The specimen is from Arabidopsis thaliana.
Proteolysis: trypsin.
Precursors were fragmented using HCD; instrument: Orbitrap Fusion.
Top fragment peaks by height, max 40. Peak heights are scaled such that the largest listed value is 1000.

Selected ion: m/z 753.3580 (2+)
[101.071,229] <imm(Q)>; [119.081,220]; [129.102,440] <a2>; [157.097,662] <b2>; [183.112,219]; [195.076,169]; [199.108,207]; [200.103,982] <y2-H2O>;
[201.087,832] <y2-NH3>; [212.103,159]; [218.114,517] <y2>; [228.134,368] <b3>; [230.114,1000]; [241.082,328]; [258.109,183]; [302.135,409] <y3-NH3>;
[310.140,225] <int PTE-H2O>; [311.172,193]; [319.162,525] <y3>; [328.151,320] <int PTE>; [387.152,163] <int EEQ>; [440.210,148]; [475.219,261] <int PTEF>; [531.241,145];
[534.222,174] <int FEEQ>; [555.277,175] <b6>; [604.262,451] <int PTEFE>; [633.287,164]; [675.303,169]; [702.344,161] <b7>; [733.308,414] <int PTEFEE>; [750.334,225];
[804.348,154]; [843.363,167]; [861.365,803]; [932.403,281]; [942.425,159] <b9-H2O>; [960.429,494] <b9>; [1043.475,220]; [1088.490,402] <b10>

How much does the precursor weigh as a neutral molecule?
(m/z − 1.00728) × 2 = 1504.701 Da.

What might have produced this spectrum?
GVAPTEFEEQVTQA (almost certain)

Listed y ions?
y2 and y3.

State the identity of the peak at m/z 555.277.
mz=555.277; ion=b6; description=the first 6 residues (GVAPTE), charge 1+